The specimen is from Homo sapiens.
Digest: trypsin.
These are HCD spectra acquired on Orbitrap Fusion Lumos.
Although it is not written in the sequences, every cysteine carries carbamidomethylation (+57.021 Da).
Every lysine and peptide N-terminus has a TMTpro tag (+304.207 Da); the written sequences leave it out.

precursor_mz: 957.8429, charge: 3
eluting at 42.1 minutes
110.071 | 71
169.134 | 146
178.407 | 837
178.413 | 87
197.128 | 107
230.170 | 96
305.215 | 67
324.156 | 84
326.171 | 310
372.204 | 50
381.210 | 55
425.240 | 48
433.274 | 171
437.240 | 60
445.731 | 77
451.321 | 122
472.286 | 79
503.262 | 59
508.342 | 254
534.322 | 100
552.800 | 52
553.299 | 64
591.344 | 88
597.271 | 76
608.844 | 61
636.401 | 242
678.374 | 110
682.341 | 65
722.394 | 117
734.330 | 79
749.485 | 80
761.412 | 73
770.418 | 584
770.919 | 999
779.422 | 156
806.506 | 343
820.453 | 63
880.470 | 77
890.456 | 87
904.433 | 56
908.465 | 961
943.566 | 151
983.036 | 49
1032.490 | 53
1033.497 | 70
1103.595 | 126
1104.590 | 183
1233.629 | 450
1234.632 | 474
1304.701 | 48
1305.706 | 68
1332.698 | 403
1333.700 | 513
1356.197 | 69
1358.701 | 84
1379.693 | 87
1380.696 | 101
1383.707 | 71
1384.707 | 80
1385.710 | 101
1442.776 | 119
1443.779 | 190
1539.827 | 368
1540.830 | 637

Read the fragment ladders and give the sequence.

Charge 3+ and m/z 957.8429 put the neutral mass of the precursor at 2870.507 Da.

y series, C-terminal end first, starting from the mass of water plus a proton (19.018):
y1 451.321: +432.303 = K(+304.21)
y2 508.342: +57.021 = G
y3 636.401: +128.059 = Q
y4 749.485: +113.084 = L/I
y5 806.506: +57.021 = G
y6 943.566: +137.060 = H
y7 1103.595: +160.029 = C(+57.02)
y 1442.776: +339.181 = an unassigned stretch
y 1539.827: +97.051 = P
Delta (MH+ - last y): 1331.69 = an unassigned stretch

Start at 1.007 (a proton) and follow the b series from the N-terminus:
b1 433.274: +432.267 = Q with the terminal +304.21
b2 534.322: +101.048 = T
b3 591.344: +57.022 = G
b4 678.374: +87.030 = S
b5 779.422: +101.048 = T
b6 908.465: +129.043 = E
b8 1104.590: +196.125 = a gap (could be P + V, in either order)
b9 1233.629: +129.039 = E
b10 1332.698: +99.069 = V

Result: QTGSTE(196.125 Da)EVP(339.181 Da)CHGLQGK, incomplete where a mass is shown. Leu and Ile weigh the same, so both are written L.

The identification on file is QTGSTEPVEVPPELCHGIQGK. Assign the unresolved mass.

Gap 196.125 -> PV (196.121)
Gap 339.181 -> PEL (339.179)
Peptide mass: 2870.509 Da (calculated).

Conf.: firm
Peak assignments: [(770.92, "y_11^2 M+1"), (908.47, "b_6"), (1540.83, "y_11 M+1"), (770.42, "y_11^2"), (1333.70, "b_10 M+1"), (1234.63, "b_9 M+1"), (1233.63, "b_9"), (1332.70, "b_10"), (1539.83, "y_11"), (806.51, "y_5"), (326.17, "internal EPV"), (508.34, "y_2"), (636.40, "y_3"), (1443.78, "y_10 M+1"), (1104.59, "b_8"), (433.27, "b_1"), (779.42, "b_5"), (943.57, "y_6"), (169.13, "internal PV-28"), (1103.60, "y_7"), (451.32, "y_1"), (1442.78, "y_10"), (678.37, "b_4"), (197.13, "internal PV"), (534.32, "b_2"), (591.34, "b_3"), (890.46, "b_6-18"), (324.16, "internal PPE"), (749.49, "y_4"), (734.33, "internal PPELCH"), (472.29, "y_6^2"), (880.47, "a_6"), (597.27, "internal PPELC"), (761.41, "b_5-18"), (110.07, "immonium H"), (1305.71, "a_10 M+1"), (305.22, "whole tag"), (608.84, "y_8^2"), (437.24, "internal PPEL"), (425.24, "internal PVEV"), (1304.70, "a_10")]